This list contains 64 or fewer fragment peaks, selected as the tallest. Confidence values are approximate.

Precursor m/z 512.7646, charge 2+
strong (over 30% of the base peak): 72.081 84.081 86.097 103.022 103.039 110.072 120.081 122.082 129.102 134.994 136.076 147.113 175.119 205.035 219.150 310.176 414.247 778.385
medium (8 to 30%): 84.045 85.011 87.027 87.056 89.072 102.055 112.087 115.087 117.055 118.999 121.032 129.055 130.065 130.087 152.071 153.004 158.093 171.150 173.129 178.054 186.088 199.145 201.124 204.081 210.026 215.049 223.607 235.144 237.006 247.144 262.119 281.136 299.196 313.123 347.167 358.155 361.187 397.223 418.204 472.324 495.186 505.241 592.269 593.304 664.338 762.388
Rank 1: none found
Measured neutral mass: 1023.515 Da

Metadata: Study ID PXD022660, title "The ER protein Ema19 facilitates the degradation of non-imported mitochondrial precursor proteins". Species in the dataset: Chlamydomonas reinhardtii and Saccharomyces cerevisiae. Recorded for this sample: material: cell lysate; medium: full medium with 2% glucose; extract: GFP-Trap co-immunoprecipitation, on-bead tryptic digest. Proteins were subjected to digestion with trypsin. Mass spectrometer: Q Exactive HF. Fragment m/z values are singly charged equivalents where a charge could be assigned, and as recorded otherwise.